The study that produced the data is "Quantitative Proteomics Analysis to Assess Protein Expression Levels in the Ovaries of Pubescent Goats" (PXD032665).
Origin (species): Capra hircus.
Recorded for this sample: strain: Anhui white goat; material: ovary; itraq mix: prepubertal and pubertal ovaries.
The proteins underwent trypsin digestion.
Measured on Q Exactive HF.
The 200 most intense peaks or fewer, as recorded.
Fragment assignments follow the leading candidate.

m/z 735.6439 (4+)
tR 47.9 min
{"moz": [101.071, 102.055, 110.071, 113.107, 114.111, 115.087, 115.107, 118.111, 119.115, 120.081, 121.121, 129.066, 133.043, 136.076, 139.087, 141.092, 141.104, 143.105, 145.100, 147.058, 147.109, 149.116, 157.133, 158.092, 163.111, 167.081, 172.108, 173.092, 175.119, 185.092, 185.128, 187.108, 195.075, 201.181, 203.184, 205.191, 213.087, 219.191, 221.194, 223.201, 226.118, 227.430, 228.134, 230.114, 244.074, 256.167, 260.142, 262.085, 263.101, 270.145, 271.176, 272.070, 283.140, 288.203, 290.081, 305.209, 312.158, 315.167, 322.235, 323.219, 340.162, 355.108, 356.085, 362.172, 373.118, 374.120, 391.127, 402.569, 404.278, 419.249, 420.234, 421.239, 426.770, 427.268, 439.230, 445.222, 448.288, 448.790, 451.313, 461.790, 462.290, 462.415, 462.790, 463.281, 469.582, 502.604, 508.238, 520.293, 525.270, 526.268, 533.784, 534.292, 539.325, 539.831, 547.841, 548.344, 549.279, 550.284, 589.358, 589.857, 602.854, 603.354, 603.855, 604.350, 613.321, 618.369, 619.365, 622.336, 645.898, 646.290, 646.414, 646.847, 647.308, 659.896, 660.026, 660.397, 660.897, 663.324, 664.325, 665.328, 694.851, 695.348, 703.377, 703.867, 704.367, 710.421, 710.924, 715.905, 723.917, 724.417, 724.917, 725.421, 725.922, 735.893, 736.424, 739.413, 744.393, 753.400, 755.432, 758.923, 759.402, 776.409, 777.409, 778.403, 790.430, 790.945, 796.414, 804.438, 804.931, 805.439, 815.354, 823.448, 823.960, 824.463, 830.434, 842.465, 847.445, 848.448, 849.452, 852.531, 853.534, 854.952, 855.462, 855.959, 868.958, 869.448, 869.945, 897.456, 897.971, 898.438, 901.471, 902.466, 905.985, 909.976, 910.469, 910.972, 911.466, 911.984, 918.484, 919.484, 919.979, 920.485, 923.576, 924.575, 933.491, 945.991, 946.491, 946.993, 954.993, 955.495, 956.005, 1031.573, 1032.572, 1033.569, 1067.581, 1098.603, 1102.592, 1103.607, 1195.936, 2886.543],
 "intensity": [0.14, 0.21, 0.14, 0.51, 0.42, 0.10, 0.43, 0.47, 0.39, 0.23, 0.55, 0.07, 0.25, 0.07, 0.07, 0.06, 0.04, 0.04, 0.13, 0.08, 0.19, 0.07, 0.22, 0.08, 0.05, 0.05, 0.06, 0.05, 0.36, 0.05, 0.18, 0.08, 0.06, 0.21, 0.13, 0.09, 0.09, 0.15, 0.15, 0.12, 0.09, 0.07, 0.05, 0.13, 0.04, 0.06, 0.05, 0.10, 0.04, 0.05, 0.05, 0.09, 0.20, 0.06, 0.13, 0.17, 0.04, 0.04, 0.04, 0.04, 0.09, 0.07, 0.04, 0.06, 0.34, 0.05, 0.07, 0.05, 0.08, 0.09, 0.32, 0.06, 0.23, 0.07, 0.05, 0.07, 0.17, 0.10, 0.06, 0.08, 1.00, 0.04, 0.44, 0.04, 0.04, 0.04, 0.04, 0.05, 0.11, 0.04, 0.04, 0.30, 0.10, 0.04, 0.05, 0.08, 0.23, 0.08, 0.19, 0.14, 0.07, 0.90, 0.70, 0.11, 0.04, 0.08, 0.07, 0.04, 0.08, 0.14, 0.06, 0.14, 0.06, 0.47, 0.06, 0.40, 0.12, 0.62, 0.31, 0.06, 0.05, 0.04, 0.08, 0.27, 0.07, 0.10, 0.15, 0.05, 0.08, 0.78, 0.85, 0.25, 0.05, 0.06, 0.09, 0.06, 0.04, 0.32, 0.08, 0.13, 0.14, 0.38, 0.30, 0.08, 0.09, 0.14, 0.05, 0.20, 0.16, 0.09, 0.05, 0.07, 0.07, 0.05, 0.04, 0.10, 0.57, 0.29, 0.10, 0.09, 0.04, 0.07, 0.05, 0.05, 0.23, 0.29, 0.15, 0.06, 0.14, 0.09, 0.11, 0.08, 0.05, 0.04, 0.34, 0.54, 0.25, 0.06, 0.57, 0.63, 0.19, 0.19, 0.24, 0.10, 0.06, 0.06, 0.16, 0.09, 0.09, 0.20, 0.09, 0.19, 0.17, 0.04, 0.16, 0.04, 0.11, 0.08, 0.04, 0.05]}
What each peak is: 175.119 [y1] | 288.203 [y2] | 549.279 [y4] | 663.324 [y5] | 776.409 [y6] | 847.445 [y7] | 918.484 [y8] | 1031.573 [y9] | 1102.592 [y10] | 420.234 [b1] | 852.531 [b2] | 426.770 [b2^2] | 923.576 [b3] | 462.290 [b3^2] | 539.325 [b5^2] | 603.354 [b6^2] | 659.896 [b7^2] | 724.417 [b8^2] | 804.438 [b9^2] | 868.958 [b10^2] | 919.484 [b11^2] | 954.993 [b12^2] | 158.092 [y1-17] | 271.176 [y2-17] | 445.222 [y3-17] | 646.290 [y5-17] | 901.471 [y8-17] | 715.905 [b8-17^2] | 910.469 [b11-18^2] | 910.972 [b11-17^2] | 945.991 [b12-18^2] | 946.491 [b12-17^2] | 157.133 [AI-28 internal] | 173.092 [TA internal] | 185.128 [AI internal] | 226.118 [APG internal] | 228.134 [LN internal] | 244.074 [SC(pam)-18 internal] | 256.167 [AIA internal] | 262.085 [SC(pam) internal] | 272.070 [EC(cam)-18 internal] | 283.140 [PGQ internal] | 290.081 [EC(cam) internal] | 315.167 [LNS internal] | 373.118 [C(cam)ET-18 internal] | 391.127 [C(cam)ET internal] | 101.071 [immonium Q] | 102.055 [immonium E] | 133.043 [immonium C(cam)] | 305.209 [cleaved tag] | 113.107 [tag reporter] | 114.111 [tag reporter] | 115.107 [tag reporter] | 118.111 [tag reporter] | 119.115 [tag reporter] | 121.121 [tag reporter] | 374.120 [C(cam)ET-18 internal isotope] | 421.239 [b1 isotope] | 427.268 [b2^2 isotope] | 462.790 [b3^2 isotope] | 539.831 [b5^2 isotope] | 550.284 [y4 isotope] | 603.855 [b6^2 isotope] | 660.397 [b7^2 isotope] | 660.897 [b7^2 2nd isotope] | 664.325 [y5 isotope] | 665.328 [y5 2nd isotope] | 724.917 [b8^2 isotope] | 725.421 [b8^2 2nd isotope] | 725.922 [b8^2 3rd isotope] | 777.409 [y6 isotope] | 848.448 [y7 isotope] | 849.452 [y7 2nd isotope] | 853.534 [b2 isotope] | 911.466 [b11-17^2 isotope] | 919.979 [b11^2 isotope] | 920.485 [b11^2 2nd isotope] | 924.575 [b3 isotope] | 946.993 [b12-17^2 isotope] | 1032.572 [y9 isotope] | 1033.569 [y9 2nd isotope]
Candidate: (itraq8)-DK(itraq8)APGQLEC(cam)ETAIAALNSC(pam)LR
How sure: 0.75